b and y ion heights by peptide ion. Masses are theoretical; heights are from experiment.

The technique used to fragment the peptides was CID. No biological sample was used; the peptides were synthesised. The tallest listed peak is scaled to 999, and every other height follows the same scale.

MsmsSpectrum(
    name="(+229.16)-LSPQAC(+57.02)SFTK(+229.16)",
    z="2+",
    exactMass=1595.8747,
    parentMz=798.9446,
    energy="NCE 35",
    msms=[(343.254,290,"b1"),(376.276,150,"y1"),(430.286,460,"b2"),(477.323,150,"y2"),(527.339,20,"b3"),(584.305,30,"y8++"),(624.392,140,"y3"),(627.821,90,"y9++"),(655.398,140,"b4"),(711.424,230,"y4"),(726.435,140,"b5"),(871.455,270,"y5"),(886.465,100,"b6"),(942.492,250,"y6"),(973.497,60,"b7"),(1070.550,70,"y7"),(1120.566,80,"b8"),(1167.603,999,"y8"),(1221.614,100,"b9"),(1254.635,490,"y9")]
)

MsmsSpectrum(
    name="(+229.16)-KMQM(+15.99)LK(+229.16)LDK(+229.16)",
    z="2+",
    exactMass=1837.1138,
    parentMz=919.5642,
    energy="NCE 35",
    msms=[(358.265,480,"b1"),(376.276,999,"y1"),(489.306,440,"b2"),(491.303,20,"y2"),(617.364,350,"b3"),(617.874,509,"b6++"),(731.930,150,"b8++"),(764.400,60,"b4"),(877.484,30,"b5"),(961.645,260,"y4"),(1074.729,170,"y5"),(1221.764,370,"y6"),(1349.823,160,"y7"),(1462.853,310,"b8"),(1480.863,240,"y8")]
)

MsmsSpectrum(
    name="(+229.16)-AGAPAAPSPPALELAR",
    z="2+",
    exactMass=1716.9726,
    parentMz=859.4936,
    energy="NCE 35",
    msms=[(301.207,100,"b1"),(358.229,220,"b2"),(359.240,70,"y3"),(429.266,559,"b3"),(433.758,20,"y8++"),(488.283,20,"y4"),(526.319,60,"b4"),(596.838,20,"y12++"),(597.356,300,"b5"),(601.367,20,"y5"),(645.364,10,"y13++"),(668.393,559,"b6"),(672.404,10,"y6"),(680.883,20,"y14++"),(765.446,20,"b7"),(769.457,30,"y7"),(852.478,60,"b8"),(866.509,100,"y8"),(953.541,30,"y9"),(1050.594,869,"y10"),(1117.620,30,"b11"),(1121.631,170,"y11"),(1192.668,60,"y12"),(1230.704,20,"b12"),(1289.721,999,"y13"),(1359.747,70,"b13"),(1360.758,90,"y14"),(1417.780,130,"y15"),(1472.831,20,"b14"),(1543.868,50,"b15")]
)

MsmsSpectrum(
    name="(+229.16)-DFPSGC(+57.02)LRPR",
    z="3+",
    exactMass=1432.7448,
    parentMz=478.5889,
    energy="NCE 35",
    msms=[(175.119,60,"y1"),(271.182,40,"y4++"),(272.172,160,"y2"),(345.197,290,"b1"),(351.197,60,"y5++"),(379.708,50,"y6++"),(423.224,40,"y7++"),(428.273,40,"y3"),(471.751,160,"y8++"),(492.266,380,"b2"),(541.357,40,"y4"),(545.285,999,"y9++"),(581.797,220,"b8++"),(589.318,10,"b3"),(630.324,130,"b9++"),(676.350,90,"b4"),(733.372,80,"b5"),(758.409,20,"y6"),(845.441,20,"y7"),(893.402,50,"b6")]
)

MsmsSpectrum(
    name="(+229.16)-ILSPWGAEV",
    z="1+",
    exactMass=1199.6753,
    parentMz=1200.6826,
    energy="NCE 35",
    msms=[(343.254,50,"b1"),(456.338,250,"b2"),(543.370,609,"b3"),(561.267,20,"y5"),(640.423,40,"b4"),(658.320,290,"y6"),(745.352,90,"y7"),(826.502,300,"b5"),(858.436,40,"y8"),(883.524,390,"b6"),(954.561,609,"b7"),(1083.604,999,"b8")]
)

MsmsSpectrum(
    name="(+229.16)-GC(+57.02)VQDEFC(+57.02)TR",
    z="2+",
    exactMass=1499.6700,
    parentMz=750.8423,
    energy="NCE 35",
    msms=[(276.167,20,"y2"),(287.192,30,"b1"),(356.658,10,"y5++"),(436.197,30,"y3"),(447.222,100,"b2"),(546.291,120,"b3"),(583.266,320,"y4"),(674.349,180,"b4"),(712.308,919,"y5"),(789.376,999,"b5"),(827.335,90,"y6"),(918.419,370,"b6"),(955.394,80,"y7"),(1054.462,70,"y8"),(1065.487,170,"b7"),(1214.493,50,"y9"),(1225.518,70,"b8"),(1326.566,50,"b9")]
)

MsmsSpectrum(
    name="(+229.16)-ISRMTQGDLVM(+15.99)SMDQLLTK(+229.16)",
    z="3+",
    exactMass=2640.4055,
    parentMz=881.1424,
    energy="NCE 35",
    msms=[(343.254,118,"b1"),(359.218,29,"b4++"),(376.276,411,"y1"),(473.771,59,"b6++"),(473.792,59,"y6++"),(477.323,470,"y2"),(559.795,999,"b8++"),(586.387,59,"b3"),(590.407,588,"y3"),(616.337,176,"b9++"),(656.346,29,"y9++"),(665.871,264,"b10++"),(703.492,294,"y4"),(705.880,29,"y10++"),(717.428,59,"b4"),(739.389,88,"b11++"),(762.422,29,"y11++"),(782.905,206,"b12++"),(818.476,59,"b5"),(819.936,118,"y12++"),(831.550,470,"y5"),(848.425,441,"b13++"),(905.939,353,"b14++"),(946.534,294,"b6"),(963.000,88,"y15++"),(969.968,470,"b15++"),(1003.556,29,"b7"),(1026.510,588,"b16++"),(1028.520,88,"y16++"),(1077.618,88,"y7"),(1083.052,411,"b17++"),(1106.570,29,"y17++"),(1118.583,147,"b8"),(1133.576,206,"b18++"),(1150.087,88,"y18++"),(1164.650,118,"y8"),(1231.667,59,"b9"),(1311.685,59,"y9"),(1330.735,88,"b10"),(1523.837,88,"y11")]
)

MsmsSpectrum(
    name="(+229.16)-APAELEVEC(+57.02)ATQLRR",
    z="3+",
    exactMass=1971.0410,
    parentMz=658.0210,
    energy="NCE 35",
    msms=[(301.207,138,"b1"),(337.209,11,"y5++"),(372.727,34,"y6++"),(398.260,11,"b2"),(444.304,103,"y3"),(452.743,241,"y7++"),(469.297,69,"b3"),(517.264,34,"y8++"),(566.798,494,"y9++"),(572.363,34,"y4"),(598.340,459,"b4"),(631.320,92,"y10++"),(673.410,11,"y5"),(687.862,218,"y11++"),(711.424,218,"b5"),(744.448,23,"y6"),(752.383,34,"y12++"),(787.901,34,"y13++"),(836.428,999,"y14++"),(840.466,539,"b6"),(899.472,574,"b14++"),(904.478,34,"y7"),(939.535,92,"b7"),(1033.521,11,"y8"),(1068.578,138,"b8"),(1228.608,11,"b9")]
)